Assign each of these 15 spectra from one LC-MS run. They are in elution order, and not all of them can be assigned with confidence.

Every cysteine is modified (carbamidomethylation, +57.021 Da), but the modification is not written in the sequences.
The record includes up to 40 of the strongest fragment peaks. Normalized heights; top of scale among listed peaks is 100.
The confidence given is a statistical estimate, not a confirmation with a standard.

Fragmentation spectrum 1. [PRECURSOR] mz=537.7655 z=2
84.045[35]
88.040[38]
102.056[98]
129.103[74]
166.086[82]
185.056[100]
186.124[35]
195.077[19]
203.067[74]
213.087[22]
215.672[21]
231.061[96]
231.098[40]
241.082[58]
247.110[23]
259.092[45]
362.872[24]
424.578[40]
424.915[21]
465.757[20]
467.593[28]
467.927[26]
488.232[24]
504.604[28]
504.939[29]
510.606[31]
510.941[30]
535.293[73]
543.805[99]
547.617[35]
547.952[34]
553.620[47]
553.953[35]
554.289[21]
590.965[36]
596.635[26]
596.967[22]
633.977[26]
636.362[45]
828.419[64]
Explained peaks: 828.419 y8; 488.232 y9++; 247.110 b2; 129.103 y1-H2O; 84.045 immonium E-H2O; 102.056 immonium E
Best candidate: VM[Oxidation]SGGTHELK
Posterior probability: 60%

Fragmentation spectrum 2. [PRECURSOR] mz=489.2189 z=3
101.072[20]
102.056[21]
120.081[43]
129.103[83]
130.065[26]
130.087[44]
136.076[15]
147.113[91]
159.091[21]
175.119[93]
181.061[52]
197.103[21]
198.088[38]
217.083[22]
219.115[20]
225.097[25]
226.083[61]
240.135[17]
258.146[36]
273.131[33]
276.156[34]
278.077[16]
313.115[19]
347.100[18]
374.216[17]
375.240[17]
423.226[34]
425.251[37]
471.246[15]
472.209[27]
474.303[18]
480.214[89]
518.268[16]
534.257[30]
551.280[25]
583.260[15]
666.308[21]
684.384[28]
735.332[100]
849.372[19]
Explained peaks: 147.113 y1; 474.303 y5; 583.260 y11++; 129.103 y1-H2O; 130.087 y1-NH3; 273.131 a2; 102.056 immonium E; 159.091 immonium W
Best candidate: NWANDM[Oxidation]DEGAAKK
Posterior probability: 90%
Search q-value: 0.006

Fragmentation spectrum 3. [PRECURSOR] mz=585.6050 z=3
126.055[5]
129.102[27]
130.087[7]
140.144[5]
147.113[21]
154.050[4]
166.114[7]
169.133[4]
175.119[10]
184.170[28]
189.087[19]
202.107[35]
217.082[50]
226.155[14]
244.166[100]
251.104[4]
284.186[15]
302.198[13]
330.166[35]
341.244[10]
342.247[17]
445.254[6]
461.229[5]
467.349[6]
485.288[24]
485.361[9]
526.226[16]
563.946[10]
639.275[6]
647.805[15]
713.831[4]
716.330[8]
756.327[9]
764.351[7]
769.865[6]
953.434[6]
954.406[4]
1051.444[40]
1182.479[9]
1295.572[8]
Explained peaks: 147.113 y1; 244.166 y2; 647.805 y11++; 769.865 y13++; 217.082 b2; 330.166 b3; 1295.572 b11; 756.327 b13++; 129.102 y1-H2O; 130.087 y1-NH3; 226.155 y2-H2O; 189.087 a2
Best candidate: SELMPHREEDATDPK
Posterior probability: 90%
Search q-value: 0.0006

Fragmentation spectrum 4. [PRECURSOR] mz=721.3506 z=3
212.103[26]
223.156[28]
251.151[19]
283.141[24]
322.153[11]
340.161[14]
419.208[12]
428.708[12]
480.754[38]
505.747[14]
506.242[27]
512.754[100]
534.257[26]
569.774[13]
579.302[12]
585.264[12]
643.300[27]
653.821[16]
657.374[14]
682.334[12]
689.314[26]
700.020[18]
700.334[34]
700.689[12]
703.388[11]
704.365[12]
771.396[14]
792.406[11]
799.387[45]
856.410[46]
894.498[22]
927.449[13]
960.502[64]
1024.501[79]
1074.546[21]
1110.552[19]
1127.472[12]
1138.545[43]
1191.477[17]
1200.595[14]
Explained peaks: 322.153 y2; 419.208 y3; 506.242 y4; 927.449 y9; 1024.501 y10; 512.754 y10++; 653.821 y14++; 682.334 y15++; 643.300 b7; 799.387 b9; 856.410 b10; 428.708 b10++; 505.747 b12++; 534.257 b13++; 1138.545 b14; 569.774 b14++; 579.302 y5-CH4SO; 960.502 y10-CH4SO; 480.754 y10-CH4SO++; 1074.546 b14-CH4SO; 771.396 a9; 1110.552 a14; 700.020 precursor-CH4SO+++; 212.103 internal-PGG; 283.141 internal-PGGA; 340.161 internal-PGGGA
Best candidate: M[Oxidation]RPGGGAGVGPGGAPGGAVHSPM[Oxidation]R
Posterior probability: 90%
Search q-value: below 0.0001

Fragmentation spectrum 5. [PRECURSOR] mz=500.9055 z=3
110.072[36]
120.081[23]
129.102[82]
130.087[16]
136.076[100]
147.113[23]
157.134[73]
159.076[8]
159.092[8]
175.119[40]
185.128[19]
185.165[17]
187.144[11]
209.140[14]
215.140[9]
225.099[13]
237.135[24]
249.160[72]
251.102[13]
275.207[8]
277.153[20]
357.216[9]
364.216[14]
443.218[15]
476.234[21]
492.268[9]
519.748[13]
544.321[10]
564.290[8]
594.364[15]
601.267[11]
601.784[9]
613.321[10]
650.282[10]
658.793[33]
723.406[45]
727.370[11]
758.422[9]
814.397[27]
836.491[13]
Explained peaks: 175.119 y1; 443.218 y3; 613.321 y5; 727.370 y6; 814.397 y7; 476.234 y8++; 519.748 y9++; 658.793 y11++; 185.128 b2; 650.282 y11-NH3++; 157.134 a2; 225.099 internal-SH; 251.102 internal-YS; 110.072 immonium H; 136.076 immonium Y
Best candidate: ALDYSHSNGIMHR
Posterior probability: 99%
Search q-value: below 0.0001

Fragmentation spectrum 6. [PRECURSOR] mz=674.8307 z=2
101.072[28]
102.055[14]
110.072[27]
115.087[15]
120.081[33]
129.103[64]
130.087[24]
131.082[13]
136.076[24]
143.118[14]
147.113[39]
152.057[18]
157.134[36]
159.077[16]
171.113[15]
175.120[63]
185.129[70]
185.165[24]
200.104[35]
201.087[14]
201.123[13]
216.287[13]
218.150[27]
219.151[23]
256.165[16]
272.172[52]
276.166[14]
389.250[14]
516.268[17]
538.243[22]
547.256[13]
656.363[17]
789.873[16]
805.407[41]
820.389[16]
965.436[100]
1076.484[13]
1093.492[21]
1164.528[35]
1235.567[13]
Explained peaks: 175.120 y1; 276.166 y2; 389.250 y3; 805.407 y7; 965.436 y8; 1093.492 y9; 547.256 y9++; 1164.528 y10; 1235.567 y11; 185.129 b2; 256.165 b3; 538.243 y9-H2O++; 157.134 a2; 131.082 internal-GT-CO; 159.077 internal-GT; 200.104 internal-AQ; 101.072 immonium Q; 102.055 immonium E
Best candidate: IAAQCEGTELTR
Posterior probability: 99%
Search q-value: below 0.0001

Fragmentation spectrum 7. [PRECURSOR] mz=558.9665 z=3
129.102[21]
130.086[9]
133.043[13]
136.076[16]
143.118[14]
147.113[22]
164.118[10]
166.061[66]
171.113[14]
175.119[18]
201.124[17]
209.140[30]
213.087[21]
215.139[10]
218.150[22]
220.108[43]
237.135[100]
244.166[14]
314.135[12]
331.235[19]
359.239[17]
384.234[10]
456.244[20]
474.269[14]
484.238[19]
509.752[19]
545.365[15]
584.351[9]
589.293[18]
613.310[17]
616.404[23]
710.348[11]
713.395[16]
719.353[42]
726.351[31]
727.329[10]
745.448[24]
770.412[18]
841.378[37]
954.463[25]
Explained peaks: 147.113 y1; 218.150 y2; 331.235 y3; 545.365 y5; 616.404 y6; 745.448 y7; 384.234 b3; 584.351 b5; 713.395 b6; 770.412 b7; 129.102 y1-H2O; 130.086 y1-NH3; 201.124 y2-NH3; 133.043 immonium C(cam)
Best candidate: LNRVTEGCEATILAK
Posterior probability: 99%
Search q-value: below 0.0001
Probable co-eluting peptide: VHPDTGLIDHDDLAR, charge 3, m/z 558.61; its peaks: 175.119 y1; 237.135 b2; 359.239 y3; 474.269 y4; 589.293 y5; 726.351 y6; 841.378 y7; 954.463 y8

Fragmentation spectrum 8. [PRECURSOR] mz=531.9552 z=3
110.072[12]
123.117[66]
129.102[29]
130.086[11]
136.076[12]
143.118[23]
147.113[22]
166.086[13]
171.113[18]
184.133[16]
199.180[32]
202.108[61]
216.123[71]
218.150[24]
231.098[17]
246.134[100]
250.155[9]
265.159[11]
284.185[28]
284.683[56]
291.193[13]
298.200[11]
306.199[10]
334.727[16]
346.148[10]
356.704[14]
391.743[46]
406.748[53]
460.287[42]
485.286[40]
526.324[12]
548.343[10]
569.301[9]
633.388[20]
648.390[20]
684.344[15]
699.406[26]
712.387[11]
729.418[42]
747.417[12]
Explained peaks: 147.113 y1; 218.150 y2; 569.301 y9++; 684.344 y11++; 129.102 y1-H2O; 130.086 y1-NH3; 199.180 a2; 110.072 immonium H
Best candidate: IITELAWQHHFAK
Posterior probability: 90%
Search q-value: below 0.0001

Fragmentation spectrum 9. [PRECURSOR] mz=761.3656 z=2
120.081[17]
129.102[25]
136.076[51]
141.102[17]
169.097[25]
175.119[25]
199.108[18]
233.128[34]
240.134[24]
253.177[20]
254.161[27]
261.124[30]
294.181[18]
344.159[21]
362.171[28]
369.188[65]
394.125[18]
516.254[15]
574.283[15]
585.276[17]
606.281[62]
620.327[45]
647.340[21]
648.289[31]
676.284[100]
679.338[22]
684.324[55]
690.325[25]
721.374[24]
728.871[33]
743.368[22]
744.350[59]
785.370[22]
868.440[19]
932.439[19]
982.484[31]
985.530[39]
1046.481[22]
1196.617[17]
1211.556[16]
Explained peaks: 1211.556 y13; 606.281 y13++; 690.325 y15++; 240.134 b3; 129.102 y1-H2O; 574.283 y13-CH4SO++; 120.081 immonium F
Best candidate: AAPAPSM[Oxidation]FGGMLGGGGK
Posterior probability: 40%
Alternative assignments: AAPAPSMFGGM[Oxidation]LGGGGK (20%)
Too few site-determining ions to place the modification firmly.

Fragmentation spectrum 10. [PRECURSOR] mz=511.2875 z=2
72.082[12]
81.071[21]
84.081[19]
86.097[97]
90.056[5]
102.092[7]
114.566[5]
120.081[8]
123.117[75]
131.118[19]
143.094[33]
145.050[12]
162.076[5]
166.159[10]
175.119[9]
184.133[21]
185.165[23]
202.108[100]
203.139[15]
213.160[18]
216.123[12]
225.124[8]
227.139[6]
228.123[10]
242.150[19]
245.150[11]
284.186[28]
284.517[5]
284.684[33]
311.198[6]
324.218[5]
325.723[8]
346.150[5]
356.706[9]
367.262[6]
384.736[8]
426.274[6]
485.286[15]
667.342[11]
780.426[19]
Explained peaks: 175.119 y1; 667.342 y5; 780.426 y6; 242.150 b2; 225.124 b2-NH3; 86.097 immonium L/I
Best candidate: LQLSEYLR
Posterior probability: 90%
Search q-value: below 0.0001

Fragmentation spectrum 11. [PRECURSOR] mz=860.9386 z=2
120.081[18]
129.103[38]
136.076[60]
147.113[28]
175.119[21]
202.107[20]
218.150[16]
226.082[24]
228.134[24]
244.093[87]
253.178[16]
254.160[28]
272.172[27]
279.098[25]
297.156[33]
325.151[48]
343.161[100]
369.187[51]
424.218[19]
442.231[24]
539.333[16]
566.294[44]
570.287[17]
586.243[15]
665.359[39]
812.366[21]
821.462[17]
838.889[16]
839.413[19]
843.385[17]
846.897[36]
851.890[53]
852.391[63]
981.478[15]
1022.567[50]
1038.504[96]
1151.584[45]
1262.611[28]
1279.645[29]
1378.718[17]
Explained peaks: 147.113 y1; 218.150 y2; 566.294 y6; 665.359 y7; 981.478 y10; 1038.504 y11; 1151.584 y12; 1279.645 y13; 1378.718 y14; 244.093 b2; 343.161 b3; 442.231 b4; 570.287 b5; 129.103 y1-H2O; 1262.611 y13-NH3; 226.082 b2-H2O; 325.151 b3-H2O; 424.218 b4-H2O; 228.134 internal-VQ; 136.076 immonium Y
Best candidate: ENVVQIGCGVVGGAYAK
Posterior probability: 99%
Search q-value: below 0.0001

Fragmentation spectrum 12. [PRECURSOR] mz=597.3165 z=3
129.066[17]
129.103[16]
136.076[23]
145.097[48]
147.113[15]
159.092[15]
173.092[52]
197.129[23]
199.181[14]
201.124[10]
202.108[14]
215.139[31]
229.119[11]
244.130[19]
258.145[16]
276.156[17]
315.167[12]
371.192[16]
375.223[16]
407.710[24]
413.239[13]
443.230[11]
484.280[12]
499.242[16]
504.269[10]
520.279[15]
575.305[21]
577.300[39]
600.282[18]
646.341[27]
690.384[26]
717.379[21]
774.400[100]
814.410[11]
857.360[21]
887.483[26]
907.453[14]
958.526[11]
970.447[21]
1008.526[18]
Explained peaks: 147.113 y1; 276.156 y2; 375.223 y3; 504.269 y4; 575.305 y5; 646.341 y6; 717.379 y7; 774.400 y8; 887.483 y9; 958.526 y10; 173.092 b2; 244.130 b3; 315.167 b4; 129.103 y1-H2O; 258.145 y2-H2O; 600.282 b7-H2O; 814.410 b9-H2O; 145.097 a2; 129.066 internal-GA; 197.129 internal-TL-H2O; 201.124 internal-EV-CO; 215.139 internal-TL; 229.119 internal-EV; 371.192 internal-AAEV
Best candidate: TAAAMATLTALGAAAEVEK
Posterior probability: 99%
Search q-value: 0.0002

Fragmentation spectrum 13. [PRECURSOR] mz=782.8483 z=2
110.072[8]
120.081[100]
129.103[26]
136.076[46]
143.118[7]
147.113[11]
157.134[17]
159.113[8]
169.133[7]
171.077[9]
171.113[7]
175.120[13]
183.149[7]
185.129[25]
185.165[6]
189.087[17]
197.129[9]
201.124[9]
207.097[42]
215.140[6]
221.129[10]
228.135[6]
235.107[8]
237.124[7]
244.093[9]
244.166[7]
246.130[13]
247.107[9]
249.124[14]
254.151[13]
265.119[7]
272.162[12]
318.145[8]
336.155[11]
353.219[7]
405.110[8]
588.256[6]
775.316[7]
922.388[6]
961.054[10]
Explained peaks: 207.097 y2; 185.129 b2; 272.162 b3; 775.316 b7; 922.388 b8; 189.087 y2-H2O; 336.155 y3-H2O; 254.151 b3-H2O; 353.219 b4-H2O; 157.134 a2; 244.166 a3; 221.129 internal-FT-CO; 235.107 internal-SF; 249.124 internal-FT; 120.081 immonium F
Best candidate: LASVCDEFTTSFTS
Posterior probability: 90%
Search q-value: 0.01

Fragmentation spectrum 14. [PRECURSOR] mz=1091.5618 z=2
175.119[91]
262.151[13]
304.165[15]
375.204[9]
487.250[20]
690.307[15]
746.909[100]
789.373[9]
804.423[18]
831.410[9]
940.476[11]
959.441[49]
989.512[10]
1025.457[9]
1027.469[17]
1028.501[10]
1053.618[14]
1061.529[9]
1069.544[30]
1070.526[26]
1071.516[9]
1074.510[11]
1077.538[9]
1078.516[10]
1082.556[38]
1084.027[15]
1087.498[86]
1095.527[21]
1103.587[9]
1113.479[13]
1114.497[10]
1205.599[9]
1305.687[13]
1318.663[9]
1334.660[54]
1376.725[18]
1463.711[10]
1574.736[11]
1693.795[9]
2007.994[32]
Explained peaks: 175.119 y1; 746.909 y13++; 804.423 y14++; 989.512 y18++; 304.165 b3; 375.204 b4; 690.307 b7; 789.373 b8; 2007.994 b19; 1103.587 y9-NH3; 1305.687 y11-NH3; 1376.725 y12-NH3; 1082.556 precursor-H2O++
Best candidate: FGVAAEDVATTAYEIVRVDR
Posterior probability: 90%
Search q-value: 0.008

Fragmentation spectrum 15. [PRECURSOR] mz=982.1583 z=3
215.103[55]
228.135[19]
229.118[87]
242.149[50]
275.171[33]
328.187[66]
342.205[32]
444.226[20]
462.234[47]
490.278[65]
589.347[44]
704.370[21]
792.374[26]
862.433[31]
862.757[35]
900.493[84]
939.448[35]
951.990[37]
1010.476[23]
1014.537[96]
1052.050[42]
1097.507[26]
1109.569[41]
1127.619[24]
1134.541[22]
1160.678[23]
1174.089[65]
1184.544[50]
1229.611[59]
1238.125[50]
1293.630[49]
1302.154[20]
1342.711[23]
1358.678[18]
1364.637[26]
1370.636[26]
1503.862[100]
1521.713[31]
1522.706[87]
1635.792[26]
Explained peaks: 275.171 y2; 1134.541 y10; 951.990 y17++; 1052.050 y19++; 1109.569 y20++; 1174.089 y21++; 1238.125 y22++; 1302.154 y23++; 1358.678 y24++; 229.118 b2; 342.205 b3; 1229.611 y22-NH3++; 1293.630 y23-NH3++
Best candidate: DILQQEDSLSEIVQLVGRDSLSEDQK
Posterior probability: 90%
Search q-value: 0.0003

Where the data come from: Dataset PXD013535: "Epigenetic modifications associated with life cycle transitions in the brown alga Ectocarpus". The origin of the sample is Ectocarpus siliculosus. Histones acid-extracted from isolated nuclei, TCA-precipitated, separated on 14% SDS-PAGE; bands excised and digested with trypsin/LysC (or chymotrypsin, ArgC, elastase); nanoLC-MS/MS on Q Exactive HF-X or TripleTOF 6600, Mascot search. Conditions of this sample: strain: Ec32; material: histones from isolated nuclei; extract: acid-extracted histones, SDS-PAGE gel band, protease digest. The digest was prepared with trypsin. Instrument used: Q Exactive HF-X. Fragmentation used: HCD.